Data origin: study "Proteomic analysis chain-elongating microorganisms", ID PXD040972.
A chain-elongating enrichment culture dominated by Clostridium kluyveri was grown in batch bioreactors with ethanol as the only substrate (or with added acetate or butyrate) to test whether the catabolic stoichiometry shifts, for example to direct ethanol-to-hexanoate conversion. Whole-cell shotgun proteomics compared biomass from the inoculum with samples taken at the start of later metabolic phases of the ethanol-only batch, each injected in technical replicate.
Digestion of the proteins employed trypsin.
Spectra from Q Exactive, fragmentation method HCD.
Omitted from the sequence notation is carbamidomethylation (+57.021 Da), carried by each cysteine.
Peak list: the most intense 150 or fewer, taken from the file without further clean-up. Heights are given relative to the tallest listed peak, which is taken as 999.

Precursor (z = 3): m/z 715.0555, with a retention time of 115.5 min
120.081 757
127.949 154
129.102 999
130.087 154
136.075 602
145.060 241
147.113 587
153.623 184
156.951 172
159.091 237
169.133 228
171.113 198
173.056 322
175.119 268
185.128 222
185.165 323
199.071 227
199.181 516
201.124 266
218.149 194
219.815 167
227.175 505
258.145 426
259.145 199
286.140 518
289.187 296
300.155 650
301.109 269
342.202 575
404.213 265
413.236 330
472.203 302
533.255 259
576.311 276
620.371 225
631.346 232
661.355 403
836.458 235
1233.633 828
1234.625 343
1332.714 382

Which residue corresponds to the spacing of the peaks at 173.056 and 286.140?
The residue mass of leucine or isoleucine (L/I) is 113.084, which matches the gap of 113.084.

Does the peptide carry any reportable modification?
Modified: yes (deamidation on N18).

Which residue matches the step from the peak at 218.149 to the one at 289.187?
The gap is 71.038, which matches alanine (A), residue mass 71.037.

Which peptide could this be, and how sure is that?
{"DGIADIILVGSESVIKEN(+0.98)AAK": "99%"}

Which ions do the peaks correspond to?
y1-18: 129.102
y12: 1233.633
internal IAD: 300.155
y1: 147.113
internal DII: 342.202
b3: 286.140
a3: 258.145
y6: 661.355
internal IADI: 413.236
b2: 173.056
b5: 472.203
y3: 289.187
y2-17: 201.124
y4: 404.213
y5: 533.255
a2: 145.060
y2: 218.149
y1-17: 130.087

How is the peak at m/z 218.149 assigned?
The m/z 218.149 peak is y2, meaning the last 2 residues (AK), charge 1+.

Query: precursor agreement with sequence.
The m/z calculates to 715.0546, so the error is +1.3 ppm.